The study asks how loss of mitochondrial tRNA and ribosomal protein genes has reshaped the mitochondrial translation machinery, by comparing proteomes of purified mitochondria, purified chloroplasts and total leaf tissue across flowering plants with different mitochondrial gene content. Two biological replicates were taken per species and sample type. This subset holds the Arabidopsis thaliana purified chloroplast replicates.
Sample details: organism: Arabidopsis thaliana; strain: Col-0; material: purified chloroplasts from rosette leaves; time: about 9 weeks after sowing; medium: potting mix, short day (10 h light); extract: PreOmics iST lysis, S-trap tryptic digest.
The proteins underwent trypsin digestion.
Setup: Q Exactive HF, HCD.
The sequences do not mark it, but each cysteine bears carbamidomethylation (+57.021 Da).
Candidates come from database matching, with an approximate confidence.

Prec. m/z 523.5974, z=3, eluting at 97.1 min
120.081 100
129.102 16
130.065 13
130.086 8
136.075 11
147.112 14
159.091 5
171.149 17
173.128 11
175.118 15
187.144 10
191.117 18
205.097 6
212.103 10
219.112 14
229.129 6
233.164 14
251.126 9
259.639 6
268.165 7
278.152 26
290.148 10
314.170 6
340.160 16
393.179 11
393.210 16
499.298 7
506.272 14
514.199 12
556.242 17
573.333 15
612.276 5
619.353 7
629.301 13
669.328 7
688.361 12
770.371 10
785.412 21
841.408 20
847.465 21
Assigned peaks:
  147.112 y1 +K
  278.152 y2 +M
  393.179 y3 +D
  556.242 y4 +Y
  669.328 y5 +I
  770.371 y6 +T
  841.408 y7 +A
  219.112 b2 +FA
  290.148 b3 +A
  629.301 b6 +PNQ
  129.102 y1-H2O
  130.086 y1-NH3
  612.276 b6-NH3
  191.117 a2
  212.103 PN internal
  340.160 PNQ internal
  120.081 imm F
  136.075 imm Y
First choice: FAAPNQVATIYDMK - confident
Mods: none | Calculated monoisotopic mass: 1567.7705 Da | Precursor error: -0.1 ppm | Matched intensity: 57% | Backbone bonds with an ion: 10 of 13 | Measured neutral mass: 1567.770 Da